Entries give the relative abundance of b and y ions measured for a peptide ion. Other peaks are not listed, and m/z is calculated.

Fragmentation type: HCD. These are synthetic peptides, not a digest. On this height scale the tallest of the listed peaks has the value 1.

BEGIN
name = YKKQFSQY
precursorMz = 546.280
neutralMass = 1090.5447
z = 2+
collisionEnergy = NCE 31
#ProductMz,Relative,assignment
182.08,0.620,y1
292.17,0.410,b2
310.14,0.190,y2
391.71,0.180,b6²⁺
397.17,0.060,y3
420.26,0.050,b3
455.74,0.330,b7²⁺
464.75,0.380,y7²⁺
544.24,0.050,y4
548.32,0.300,b4
672.30,0.070,y5
695.39,0.290,b5
782.42,0.310,b6
800.39,1.000,y6
910.48,0.260,b7
928.49,0.410,y7
END

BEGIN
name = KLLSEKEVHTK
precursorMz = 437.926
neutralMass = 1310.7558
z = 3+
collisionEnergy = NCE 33
#ProductMz,Relative,assignment
147.11,0.800,y1
193.11,0.050,y3²⁺
242.19,0.200,b2
242.65,0.050,y4²⁺
248.16,1.000,y2
355.27,0.100,b3
371.22,0.250,y6²⁺
385.22,0.850,y3
435.74,0.050,y7²⁺
442.30,0.100,b4
479.25,0.800,y8²⁺
484.29,0.550,y4
532.81,0.100,b9²⁺
535.80,0.600,y9²⁺
571.34,0.200,b5
583.33,0.250,b10²⁺
592.34,0.400,y10²⁺
613.33,0.950,y5
741.43,0.350,y6
870.47,0.150,y7
957.50,0.600,y8
END

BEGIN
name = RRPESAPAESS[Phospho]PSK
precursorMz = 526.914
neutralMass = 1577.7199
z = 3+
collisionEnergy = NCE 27
#ProductMz,Relative,assignment
147.11,0.270,y1
234.14,0.050,y2
270.16,0.150,b4²⁺
313.67,0.060,b5²⁺
331.20,1.000,y3
349.19,0.180,b6²⁺
433.24,0.080,b8²⁺
441.68,0.130,y8²⁺
497.76,0.730,b9²⁺
541.27,0.130,b10²⁺
585.23,0.120,y5
624.77,0.120,b11²⁺
697.37,0.050,b6
716.81,0.100,b13²⁺
882.36,0.100,y8
1040.43,0.060,y10
END

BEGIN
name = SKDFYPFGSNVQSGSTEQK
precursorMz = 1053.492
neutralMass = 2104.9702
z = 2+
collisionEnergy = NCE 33
#ProductMz,Relative,assignment
147.11,0.020,y1
216.13,0.160,b2
275.17,0.120,y2
331.16,0.300,b3
404.21,0.020,y3
478.23,0.230,b4
505.26,0.090,y4
592.29,0.040,y5
641.29,0.420,b5
649.32,0.120,y6
733.35,0.150,y14²⁺
736.35,0.330,y7
738.35,0.040,b6
814.88,0.110,y15²⁺
864.41,0.180,y8
885.41,0.070,b7
942.44,0.040,b8
963.47,0.120,y9
1029.47,0.020,b9
1077.52,0.120,y10
1143.51,0.040,b10
1164.55,0.090,y11
1221.57,0.250,y12
1242.58,0.040,b11
1368.64,0.120,y13
1370.64,0.020,b12
1465.69,1.000,y14
1628.76,0.070,y15
END

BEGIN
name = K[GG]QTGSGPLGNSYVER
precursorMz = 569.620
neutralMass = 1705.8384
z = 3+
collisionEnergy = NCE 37
#ProductMz,Relative,assignment
175.12,0.350,y1
304.16,0.140,y2
308.66,0.010,b5²⁺
327.17,0.010,y5²⁺
337.17,0.010,b6²⁺
371.20,0.090,b2
384.19,0.010,y6²⁺
385.69,0.050,b7²⁺
403.23,0.320,y3
469.24,0.020,y8²⁺
472.25,0.060,b3
517.77,0.020,y9²⁺
529.27,0.040,b4
566.29,0.370,y4
571.28,0.010,b11²⁺
616.30,0.060,b5
653.33,0.430,y5
673.33,1.000,b6
767.37,0.350,y6
770.38,0.030,b7
824.39,0.990,y7
883.46,0.030,b8
937.47,0.260,y8
940.48,0.020,b9
1034.53,0.030,y9
END

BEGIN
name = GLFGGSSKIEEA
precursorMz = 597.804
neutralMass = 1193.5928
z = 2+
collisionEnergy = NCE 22
#ProductMz,Relative,assignment
171.11,0.130,b2
219.10,0.190,y2
318.18,0.230,b3
348.14,0.080,y3
375.20,0.130,b4
432.22,0.040,b5
461.22,0.030,y4
488.76,0.090,b10²⁺
512.75,1.000,y10²⁺
519.26,0.050,b6
553.28,0.330,b11²⁺
569.29,0.020,y11²⁺
606.29,0.020,b7
676.35,0.120,y6
734.38,0.050,b8
763.38,0.090,y7
820.40,0.310,y8
847.47,0.200,b9
877.43,0.730,y9
976.51,0.590,b10
1024.49,0.280,y10
1105.55,0.040,b11
END

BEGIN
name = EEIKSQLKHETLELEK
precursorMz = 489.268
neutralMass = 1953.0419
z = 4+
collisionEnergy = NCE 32
#ProductMz,Relative,assignment
147.11,0.930,y1
195.12,0.040,y3²⁺
250.64,0.020,b4²⁺
259.09,0.160,b2
276.16,0.520,y2
316.19,0.110,y5²⁺
366.71,0.030,y6²⁺
372.18,0.060,b3
389.24,0.830,y3
479.60,0.050,b12³⁺
485.60,0.080,y12³⁺
499.76,0.280,y8²⁺
500.27,0.710,b4
518.28,1.000,y4
528.30,0.360,y13³⁺
547.30,0.040,b9²⁺
563.81,0.090,y9²⁺
565.99,0.230,y14³⁺
603.32,0.440,b15³⁺
609.01,0.020,y15³⁺
611.82,0.030,b10²⁺
620.35,0.130,y10²⁺
631.37,0.600,y5
662.35,0.050,b11²⁺
684.38,0.020,y11²⁺
718.89,0.140,b12²⁺
727.90,0.360,y12²⁺
732.41,0.180,y6
791.94,0.090,y13²⁺
828.45,0.010,b7
839.95,0.010,b14²⁺
861.46,0.100,y7
998.52,0.080,y8
END

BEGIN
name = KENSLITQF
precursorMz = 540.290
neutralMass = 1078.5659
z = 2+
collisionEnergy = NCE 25
#ProductMz,Relative,assignment
166.09,0.580,y1
230.11,0.320,b4²⁺
286.66,0.020,b5²⁺
294.14,0.220,y2
343.20,0.090,b6²⁺
372.19,0.030,b3
393.72,0.140,b7²⁺
395.19,0.260,y3
457.75,0.020,b8²⁺
459.22,0.050,b4
508.28,0.040,y4
572.30,0.310,b5
685.39,1.000,b6
786.44,0.360,b7
914.49,0.440,b8
END

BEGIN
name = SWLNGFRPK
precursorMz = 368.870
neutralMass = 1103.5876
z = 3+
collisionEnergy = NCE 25
#ProductMz,Relative,assignment
147.11,0.120,y1
244.17,0.110,y2
274.12,0.640,b2
274.17,0.040,y4²⁺
302.68,0.190,y5²⁺
359.70,0.390,y6²⁺
387.20,0.040,b3
400.27,0.110,y3
416.25,1.000,y7²⁺
431.22,0.020,b7²⁺
479.75,0.040,b8²⁺
509.29,0.130,y8²⁺
547.34,0.150,y4
604.36,0.890,y5
718.40,0.730,y6
831.48,0.070,y7
END

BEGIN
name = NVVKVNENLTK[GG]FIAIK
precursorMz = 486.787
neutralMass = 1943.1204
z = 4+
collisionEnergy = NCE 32
#ProductMz,Relative,assignment
147.11,1.000,y1
214.12,0.430,b2
260.20,0.460,y2
296.20,0.080,y5²⁺
313.19,0.080,b3
331.23,0.960,y3
417.27,0.100,y6²⁺
444.32,0.600,y4
449.24,0.050,b8²⁺
467.79,0.280,y7²⁺
524.33,0.110,y8²⁺
538.64,0.060,b13³⁺
540.35,0.050,b5
544.65,0.060,y13³⁺
577.68,0.100,y14³⁺
581.35,0.060,y9²⁺
591.39,0.890,y5
645.87,0.070,y10²⁺
702.90,0.050,y11²⁺
752.43,0.100,y12²⁺
783.44,0.090,b7
816.48,0.150,y13²⁺
833.52,0.410,y6
934.57,0.350,y7
1047.66,0.070,y8
1161.70,0.040,y9
END

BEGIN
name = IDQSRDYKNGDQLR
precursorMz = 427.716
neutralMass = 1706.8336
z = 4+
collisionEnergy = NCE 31
#ProductMz,Relative,assignment
175.12,0.220,y1
229.12,0.060,b2
288.20,0.110,y2
415.73,0.090,y7²⁺
416.26,0.460,y3
451.23,0.020,y11³⁺
493.91,0.210,y12³⁺
497.26,0.310,y8²⁺
531.29,0.160,y4
532.26,0.830,y13³⁺
588.31,0.910,y5
632.82,0.020,y10²⁺
676.34,0.280,y11²⁺
702.35,1.000,y6
830.45,0.050,y7
END

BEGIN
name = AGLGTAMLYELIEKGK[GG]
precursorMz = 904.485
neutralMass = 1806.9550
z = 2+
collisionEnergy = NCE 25
#ProductMz,Relative,assignment
261.16,0.150,y1
318.18,0.420,y2
446.27,0.230,y3
471.26,0.170,b6
575.31,0.420,y4
602.30,0.150,b7
688.40,0.410,y5
715.38,0.410,b8
801.48,0.260,y6
840.46,0.220,y14²⁺
930.53,0.530,y7
1093.59,1.000,y8
1120.57,0.200,b11
1206.67,0.670,y9
1337.71,0.510,y10
1362.70,0.180,b13
1408.75,0.270,y11
1547.81,0.170,b15
END